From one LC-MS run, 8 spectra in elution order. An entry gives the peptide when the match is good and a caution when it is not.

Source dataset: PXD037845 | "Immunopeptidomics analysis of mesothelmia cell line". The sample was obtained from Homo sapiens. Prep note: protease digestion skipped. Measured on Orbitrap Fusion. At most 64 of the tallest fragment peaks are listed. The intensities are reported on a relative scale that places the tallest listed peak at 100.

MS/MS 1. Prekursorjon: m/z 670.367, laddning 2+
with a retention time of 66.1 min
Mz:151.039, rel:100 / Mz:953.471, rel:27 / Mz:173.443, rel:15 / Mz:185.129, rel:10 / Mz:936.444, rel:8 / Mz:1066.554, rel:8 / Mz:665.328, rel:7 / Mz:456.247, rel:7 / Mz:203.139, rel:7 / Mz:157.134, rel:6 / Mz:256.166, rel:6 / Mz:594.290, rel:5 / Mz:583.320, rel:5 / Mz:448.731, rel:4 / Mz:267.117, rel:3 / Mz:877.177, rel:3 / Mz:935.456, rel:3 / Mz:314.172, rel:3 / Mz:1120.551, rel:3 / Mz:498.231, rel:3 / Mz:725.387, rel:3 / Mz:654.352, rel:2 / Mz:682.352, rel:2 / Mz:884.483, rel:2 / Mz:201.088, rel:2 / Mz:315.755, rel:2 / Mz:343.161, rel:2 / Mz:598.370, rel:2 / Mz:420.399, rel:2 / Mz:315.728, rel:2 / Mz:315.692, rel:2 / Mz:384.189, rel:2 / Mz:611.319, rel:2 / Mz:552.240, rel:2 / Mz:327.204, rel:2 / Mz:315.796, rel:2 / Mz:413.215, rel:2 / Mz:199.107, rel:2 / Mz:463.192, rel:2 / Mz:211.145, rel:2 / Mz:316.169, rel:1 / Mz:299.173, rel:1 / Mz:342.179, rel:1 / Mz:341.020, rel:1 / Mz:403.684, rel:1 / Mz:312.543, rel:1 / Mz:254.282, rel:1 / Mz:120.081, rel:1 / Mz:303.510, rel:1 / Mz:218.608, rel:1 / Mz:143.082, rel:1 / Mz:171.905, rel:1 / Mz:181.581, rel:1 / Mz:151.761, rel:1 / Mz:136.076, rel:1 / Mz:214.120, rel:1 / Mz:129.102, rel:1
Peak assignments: a2 (157.134) | b2 (185.129) | y2 (203.139) | int(AAA) (214.120) | b3 (256.166) | int(GGLA) (299.173) | b4 (327.204) | int(NGGL) (342.179) | int(AAAE) (343.161) | int(PTAN) (384.189) | b5 (456.247) | int(PTANGG) (498.231) | b7 (654.352) | b8 (725.387) | y10 (884.483) | b11-H2O (935.456) | b11-NH3 (936.444) | b11 (953.471) | b12 (1066.554)
Best hit: LAAAEPTANGGLALA
Confidence in the match: 0.99
Could also be: none
Backbone bonds with an ion: 9 of 14; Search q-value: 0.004; Protein: Neutral amino acid transporter B(0) (SLC1A5, Q15758)

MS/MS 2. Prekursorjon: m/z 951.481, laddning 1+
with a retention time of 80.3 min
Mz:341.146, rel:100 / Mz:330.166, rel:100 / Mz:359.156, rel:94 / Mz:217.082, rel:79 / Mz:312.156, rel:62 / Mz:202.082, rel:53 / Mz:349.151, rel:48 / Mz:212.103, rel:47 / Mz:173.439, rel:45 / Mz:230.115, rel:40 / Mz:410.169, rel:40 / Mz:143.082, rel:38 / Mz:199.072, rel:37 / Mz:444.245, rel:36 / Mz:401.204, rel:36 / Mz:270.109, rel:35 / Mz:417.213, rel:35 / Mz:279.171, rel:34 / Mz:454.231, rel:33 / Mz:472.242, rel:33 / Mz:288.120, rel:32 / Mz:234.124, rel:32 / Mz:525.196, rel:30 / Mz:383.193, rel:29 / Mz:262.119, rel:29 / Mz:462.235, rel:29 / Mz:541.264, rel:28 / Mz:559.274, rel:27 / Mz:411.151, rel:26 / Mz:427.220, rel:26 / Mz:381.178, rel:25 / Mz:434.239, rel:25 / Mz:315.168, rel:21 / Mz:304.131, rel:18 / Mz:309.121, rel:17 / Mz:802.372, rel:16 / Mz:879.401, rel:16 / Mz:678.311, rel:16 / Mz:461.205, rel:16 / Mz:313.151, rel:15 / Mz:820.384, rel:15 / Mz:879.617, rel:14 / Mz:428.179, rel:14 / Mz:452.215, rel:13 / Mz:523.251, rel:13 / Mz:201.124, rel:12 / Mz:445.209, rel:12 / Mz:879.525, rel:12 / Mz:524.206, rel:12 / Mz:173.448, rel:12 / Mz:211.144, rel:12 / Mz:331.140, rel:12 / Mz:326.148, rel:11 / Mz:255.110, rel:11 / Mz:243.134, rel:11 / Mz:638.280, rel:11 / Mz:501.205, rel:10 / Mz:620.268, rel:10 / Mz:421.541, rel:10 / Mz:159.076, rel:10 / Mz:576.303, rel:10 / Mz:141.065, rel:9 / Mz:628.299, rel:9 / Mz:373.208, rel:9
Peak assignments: b2 (143.082) | b3 (230.115) | int(ASE-H2O) (270.109) | y2 (279.171) | int(ASE) (288.120) | int(SEL-H2O) (312.156) | int(LSN) (315.168) | int(SEL) (330.166) | int(SNF-H2O) (331.140) | b4-H2O (341.146) | int(SNF) (349.151) | b4 (359.156) | int(ASEL) (401.204) | a5 (444.245) | b5-H2O (454.231) | y4-H2O (462.235) | b5 (472.242) | b6-H2O (541.264) | b6 (559.274) | y5-NH3 (576.303) | b8-H2O (802.372) | b8 (820.384)
Best hit: AASELSNFL
Confidence in the match: 0.95
Could also be: none
Backbone bonds with an ion: 7 of 8; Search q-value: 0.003; Protein: Beta-alanine-activating enzyme (AASDH, Q4L235)

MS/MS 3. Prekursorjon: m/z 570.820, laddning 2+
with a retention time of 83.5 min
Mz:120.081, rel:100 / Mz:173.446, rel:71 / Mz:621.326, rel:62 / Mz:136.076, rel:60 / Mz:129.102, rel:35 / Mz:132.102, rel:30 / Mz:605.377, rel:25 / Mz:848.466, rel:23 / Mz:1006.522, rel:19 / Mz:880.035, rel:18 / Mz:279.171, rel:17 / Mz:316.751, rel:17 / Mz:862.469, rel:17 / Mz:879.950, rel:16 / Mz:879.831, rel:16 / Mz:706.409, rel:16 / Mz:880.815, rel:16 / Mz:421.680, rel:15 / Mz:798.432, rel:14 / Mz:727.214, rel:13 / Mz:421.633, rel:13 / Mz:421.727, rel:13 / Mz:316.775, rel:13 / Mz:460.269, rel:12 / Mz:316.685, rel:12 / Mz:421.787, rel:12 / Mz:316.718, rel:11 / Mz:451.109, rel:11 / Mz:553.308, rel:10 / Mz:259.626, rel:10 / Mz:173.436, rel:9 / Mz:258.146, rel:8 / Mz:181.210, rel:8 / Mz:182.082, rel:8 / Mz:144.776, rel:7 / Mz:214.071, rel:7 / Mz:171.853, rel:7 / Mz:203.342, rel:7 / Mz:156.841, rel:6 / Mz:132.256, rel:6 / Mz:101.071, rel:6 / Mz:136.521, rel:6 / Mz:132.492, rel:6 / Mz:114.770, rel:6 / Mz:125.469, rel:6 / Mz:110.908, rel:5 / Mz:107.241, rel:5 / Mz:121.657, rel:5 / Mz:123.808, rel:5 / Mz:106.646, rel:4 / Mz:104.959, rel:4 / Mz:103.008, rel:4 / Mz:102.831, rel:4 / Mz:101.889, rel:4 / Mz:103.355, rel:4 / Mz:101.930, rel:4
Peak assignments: no assignments
Best hit: no peptide assigned

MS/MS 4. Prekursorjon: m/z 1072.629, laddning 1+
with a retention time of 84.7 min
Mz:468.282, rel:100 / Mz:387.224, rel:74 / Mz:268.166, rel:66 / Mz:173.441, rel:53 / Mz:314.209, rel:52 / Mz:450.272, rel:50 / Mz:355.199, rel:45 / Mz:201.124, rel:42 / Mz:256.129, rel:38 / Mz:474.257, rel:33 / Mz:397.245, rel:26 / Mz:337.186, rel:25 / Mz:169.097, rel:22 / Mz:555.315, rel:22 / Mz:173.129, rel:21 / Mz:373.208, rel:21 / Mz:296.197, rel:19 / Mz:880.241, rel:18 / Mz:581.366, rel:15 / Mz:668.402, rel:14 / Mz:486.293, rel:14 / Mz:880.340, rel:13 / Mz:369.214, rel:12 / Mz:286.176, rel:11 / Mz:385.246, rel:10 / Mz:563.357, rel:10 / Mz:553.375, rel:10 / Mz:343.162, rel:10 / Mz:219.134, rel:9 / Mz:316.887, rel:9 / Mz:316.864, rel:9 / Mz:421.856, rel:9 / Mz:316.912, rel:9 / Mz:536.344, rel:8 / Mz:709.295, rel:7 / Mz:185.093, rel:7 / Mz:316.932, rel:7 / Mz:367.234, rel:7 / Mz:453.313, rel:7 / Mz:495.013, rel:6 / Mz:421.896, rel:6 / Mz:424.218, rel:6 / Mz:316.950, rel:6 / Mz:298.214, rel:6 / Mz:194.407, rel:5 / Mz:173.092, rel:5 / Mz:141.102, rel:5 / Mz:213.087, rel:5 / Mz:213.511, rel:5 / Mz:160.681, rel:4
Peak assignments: a2 (173.129) | b2 (201.124) | y2 (219.134) | int(SPA) (256.129) | int(IAT-H2O) (268.166) | int(IAT) (286.176) | int(IIA) (298.214) | b3 (314.209) | int(SPAS) (343.162) | y4-H2O (369.214) | int(ATIS) (373.208) | b4 (385.246) | y4 (387.224) | b5-H2O (468.282) | y5 (474.257) | b5 (486.293) | b6-H2O (581.366) | b7-H2O (668.402)
Best hit: SIIATISPASL
Confidence in the match: 0.99
Could also be: none
Backbone bonds with an ion: 7 of 10; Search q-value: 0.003; Protein: Kinesin-like protein KIF11 (KIF11, P52732)

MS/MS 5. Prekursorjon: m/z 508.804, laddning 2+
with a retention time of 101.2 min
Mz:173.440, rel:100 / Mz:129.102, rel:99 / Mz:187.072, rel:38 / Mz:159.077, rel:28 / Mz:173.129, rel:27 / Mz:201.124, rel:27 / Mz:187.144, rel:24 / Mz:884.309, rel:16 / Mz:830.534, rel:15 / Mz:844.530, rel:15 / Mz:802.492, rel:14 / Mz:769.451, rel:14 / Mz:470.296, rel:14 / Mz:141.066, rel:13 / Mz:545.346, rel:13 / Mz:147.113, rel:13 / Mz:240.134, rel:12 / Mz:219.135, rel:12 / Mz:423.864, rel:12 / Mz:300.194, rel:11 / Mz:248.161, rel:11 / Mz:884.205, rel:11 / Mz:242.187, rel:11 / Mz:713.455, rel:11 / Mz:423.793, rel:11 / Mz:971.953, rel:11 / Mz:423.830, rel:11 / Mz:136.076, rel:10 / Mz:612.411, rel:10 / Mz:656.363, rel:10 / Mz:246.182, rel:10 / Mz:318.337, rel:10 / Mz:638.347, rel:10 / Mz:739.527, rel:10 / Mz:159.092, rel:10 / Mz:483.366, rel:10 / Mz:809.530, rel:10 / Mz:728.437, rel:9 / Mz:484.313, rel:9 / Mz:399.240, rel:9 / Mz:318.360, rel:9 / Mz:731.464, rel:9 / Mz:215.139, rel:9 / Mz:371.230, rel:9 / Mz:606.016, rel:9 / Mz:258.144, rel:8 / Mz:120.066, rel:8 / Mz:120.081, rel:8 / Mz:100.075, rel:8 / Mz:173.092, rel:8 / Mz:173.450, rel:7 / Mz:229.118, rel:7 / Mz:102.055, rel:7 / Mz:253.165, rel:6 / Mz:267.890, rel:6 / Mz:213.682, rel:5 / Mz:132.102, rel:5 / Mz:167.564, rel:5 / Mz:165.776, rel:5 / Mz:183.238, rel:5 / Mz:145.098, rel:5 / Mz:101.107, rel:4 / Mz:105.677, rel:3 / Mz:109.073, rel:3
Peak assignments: a1 (101.107) | E immonium (102.055) | y1-H2O (129.102) | y1 (147.113) | b2-H2O (240.134) | y2 (248.161) | b2 (258.144) | b3 (371.230) | b6-H2O (638.347) | b6 (656.363) | b7 (769.451)
Best hit: KELEGVITK
Confidence in the match: 0.80
Could also be: none

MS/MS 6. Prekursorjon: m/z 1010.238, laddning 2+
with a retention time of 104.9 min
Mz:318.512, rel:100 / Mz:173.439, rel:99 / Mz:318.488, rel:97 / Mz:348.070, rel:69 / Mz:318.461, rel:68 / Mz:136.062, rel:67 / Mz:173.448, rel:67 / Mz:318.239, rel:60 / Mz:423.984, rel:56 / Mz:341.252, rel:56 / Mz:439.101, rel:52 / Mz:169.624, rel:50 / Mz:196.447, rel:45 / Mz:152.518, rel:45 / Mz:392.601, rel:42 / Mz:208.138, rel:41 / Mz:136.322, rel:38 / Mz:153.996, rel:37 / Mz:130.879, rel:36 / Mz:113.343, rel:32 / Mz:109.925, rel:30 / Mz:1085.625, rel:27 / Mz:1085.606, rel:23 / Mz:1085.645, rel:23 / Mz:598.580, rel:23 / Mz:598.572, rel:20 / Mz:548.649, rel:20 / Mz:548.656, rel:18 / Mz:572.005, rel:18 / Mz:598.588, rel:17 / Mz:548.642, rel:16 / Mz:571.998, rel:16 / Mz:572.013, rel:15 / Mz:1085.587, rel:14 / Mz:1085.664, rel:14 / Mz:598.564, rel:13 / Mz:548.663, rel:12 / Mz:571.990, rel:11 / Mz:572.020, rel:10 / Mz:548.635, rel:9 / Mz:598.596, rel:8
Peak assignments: no assignments
Best hit: unknown

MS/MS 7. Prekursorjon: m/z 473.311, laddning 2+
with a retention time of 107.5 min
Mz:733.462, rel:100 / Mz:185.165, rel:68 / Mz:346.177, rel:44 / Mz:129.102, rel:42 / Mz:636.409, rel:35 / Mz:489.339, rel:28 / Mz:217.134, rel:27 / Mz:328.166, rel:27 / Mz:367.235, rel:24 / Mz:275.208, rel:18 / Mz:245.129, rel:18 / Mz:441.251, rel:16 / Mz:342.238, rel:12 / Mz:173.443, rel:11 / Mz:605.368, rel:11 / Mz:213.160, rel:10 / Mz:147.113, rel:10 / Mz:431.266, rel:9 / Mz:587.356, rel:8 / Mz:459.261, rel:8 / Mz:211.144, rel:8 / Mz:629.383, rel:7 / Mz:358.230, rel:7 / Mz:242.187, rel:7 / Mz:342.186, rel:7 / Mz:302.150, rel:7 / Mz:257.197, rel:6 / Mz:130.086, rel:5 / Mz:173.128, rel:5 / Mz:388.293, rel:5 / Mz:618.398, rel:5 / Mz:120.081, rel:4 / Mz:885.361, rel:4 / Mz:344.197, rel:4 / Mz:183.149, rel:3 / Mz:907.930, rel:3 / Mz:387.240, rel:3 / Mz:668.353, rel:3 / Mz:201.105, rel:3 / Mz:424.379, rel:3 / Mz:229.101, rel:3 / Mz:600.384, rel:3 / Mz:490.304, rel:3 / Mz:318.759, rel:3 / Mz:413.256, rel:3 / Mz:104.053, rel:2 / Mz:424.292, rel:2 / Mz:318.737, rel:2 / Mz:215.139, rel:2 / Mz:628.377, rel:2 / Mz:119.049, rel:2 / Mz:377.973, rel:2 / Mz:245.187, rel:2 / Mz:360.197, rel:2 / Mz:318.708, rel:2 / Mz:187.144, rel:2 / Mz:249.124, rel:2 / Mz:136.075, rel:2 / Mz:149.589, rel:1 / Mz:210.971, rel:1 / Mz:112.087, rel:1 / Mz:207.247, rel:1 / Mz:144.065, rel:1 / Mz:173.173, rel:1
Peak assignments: F immonium (120.081) | y1-H2O (129.102) | y1-NH3 (130.086) | y1 (147.113) | int(IP-CO) (183.149) | a2 (185.165) | int(TI-CO) (187.144) | int(IP) (211.144) | b2 (213.160) | int(TI) (215.139) | int(PF-CO) (217.134) | int(IK) (242.187) | int(PF) (245.129) | int(FT) (249.124) | y2-H2O (257.197) | y2 (275.208) | y5++ (318.708) | int(PFT-H2O) (328.166) | int(PFT) (346.177) | y6-H2O++ (358.230) | y6++ (367.235) | y3 (388.293) | int(IPFT) (459.261) | y4 (489.339) | int(FTIK) (490.304) | int(PFTIK) (587.356) | y5-H2O (618.398) | y5 (636.409) | y6 (733.462)
Best hit: VIPFTIKK
Confidence in the match: 0.98
Could also be: none
Backbone bonds with an ion: 6 of 7; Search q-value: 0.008; Protein: Filamin-A (FLNA, P21333)

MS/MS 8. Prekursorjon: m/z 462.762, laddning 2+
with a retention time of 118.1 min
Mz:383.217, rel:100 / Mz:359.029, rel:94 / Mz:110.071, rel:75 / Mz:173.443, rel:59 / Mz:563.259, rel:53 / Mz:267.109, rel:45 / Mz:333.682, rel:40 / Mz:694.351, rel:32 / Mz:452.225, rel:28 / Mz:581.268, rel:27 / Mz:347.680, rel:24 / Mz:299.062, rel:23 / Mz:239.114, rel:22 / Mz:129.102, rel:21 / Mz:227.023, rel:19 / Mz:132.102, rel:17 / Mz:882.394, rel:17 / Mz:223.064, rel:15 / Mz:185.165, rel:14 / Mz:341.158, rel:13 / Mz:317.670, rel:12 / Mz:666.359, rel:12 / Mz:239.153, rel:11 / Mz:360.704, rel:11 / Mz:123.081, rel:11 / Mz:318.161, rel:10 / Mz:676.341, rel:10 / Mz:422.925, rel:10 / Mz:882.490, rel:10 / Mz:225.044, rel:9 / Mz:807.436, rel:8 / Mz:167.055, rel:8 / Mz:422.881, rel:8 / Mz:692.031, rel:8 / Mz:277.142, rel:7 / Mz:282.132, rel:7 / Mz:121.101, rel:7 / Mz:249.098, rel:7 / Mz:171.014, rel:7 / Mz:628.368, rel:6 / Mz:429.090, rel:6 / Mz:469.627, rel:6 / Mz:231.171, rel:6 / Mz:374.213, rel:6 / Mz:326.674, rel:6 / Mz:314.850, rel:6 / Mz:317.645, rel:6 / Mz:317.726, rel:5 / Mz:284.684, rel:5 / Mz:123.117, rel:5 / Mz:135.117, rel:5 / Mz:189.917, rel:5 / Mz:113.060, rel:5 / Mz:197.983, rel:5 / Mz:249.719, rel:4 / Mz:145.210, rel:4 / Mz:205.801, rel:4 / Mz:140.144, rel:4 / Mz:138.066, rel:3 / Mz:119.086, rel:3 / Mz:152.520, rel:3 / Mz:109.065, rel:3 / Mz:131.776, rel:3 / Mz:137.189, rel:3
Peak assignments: H immonium (110.071) | y1 (132.102) | y2 (231.171) | a2 (239.114) | b2-H2O (249.098) | b2 (267.109) | b5-H2O++ (282.132) | b6++ (347.680) | b4 (452.225) | b5-H2O (563.259) | b5 (581.268) | a6 (666.359) | b6-H2O (676.341) | b6 (694.351)
Best hit: HEGKELVI
Confidence in the match: 0.85
Could also be: none
Backbone bonds with an ion: 5 of 7; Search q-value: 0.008; Protein: Exocyst complex component 6B (EXOC6B, Q9Y2D4)